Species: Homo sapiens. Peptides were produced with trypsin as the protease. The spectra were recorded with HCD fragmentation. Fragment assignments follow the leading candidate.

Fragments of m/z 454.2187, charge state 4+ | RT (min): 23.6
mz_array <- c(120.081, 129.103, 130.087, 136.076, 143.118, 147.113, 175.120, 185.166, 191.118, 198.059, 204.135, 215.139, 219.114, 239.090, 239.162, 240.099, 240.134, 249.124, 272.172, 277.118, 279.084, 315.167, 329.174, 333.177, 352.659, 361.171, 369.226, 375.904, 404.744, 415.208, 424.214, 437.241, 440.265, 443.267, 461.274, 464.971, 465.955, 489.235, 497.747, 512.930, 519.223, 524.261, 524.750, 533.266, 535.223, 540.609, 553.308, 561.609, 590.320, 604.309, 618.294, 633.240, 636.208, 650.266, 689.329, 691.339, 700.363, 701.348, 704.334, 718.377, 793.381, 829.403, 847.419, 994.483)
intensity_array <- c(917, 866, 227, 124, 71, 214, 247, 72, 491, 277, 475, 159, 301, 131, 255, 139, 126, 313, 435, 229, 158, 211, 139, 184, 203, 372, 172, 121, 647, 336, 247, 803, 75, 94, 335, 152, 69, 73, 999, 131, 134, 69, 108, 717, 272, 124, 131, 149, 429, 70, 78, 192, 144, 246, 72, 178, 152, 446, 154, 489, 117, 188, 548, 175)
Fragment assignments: 147.11 (y1), 204.14 (y2), 333.18 (y3), 461.27 (y4), 590.32 (y5), 718.38 (y6), 847.42 (y7), 424.21 (y7^2), 994.48 (y8), 497.75 (y8^2), 533.27 (y9^2), 279.08 (b2), 650.27 (b5), 129.10 (y1-H2O), 130.09 (y1-NH3), 315.17 (y3-H2O), 443.27 (y4-H2O), 700.36 (y6-H2O), 701.35 (y6-NH3), 829.40 (y7-H2O), 415.21 (y7-H2O^2), 489.24 (y8-NH3^2), 524.26 (y9-H2O^2), 524.75 (y9-NH3^2), 633.24 (b5-NH3), 191.12 (internal-AF-CO), 219.11 (internal-AF), 249.12 (internal-FE-CO), 277.12 (internal-FE), 120.08 (immonium F)
Proposed peptide: M(ox)MKENVAFEQEKEGK
Match confidence: possible, 60%
Competing matches: MM(ox)KENVAFEQEKEGK - unlikely, 35%
Taxon: Homo sapiens
Neutral mass: 1812.846 Da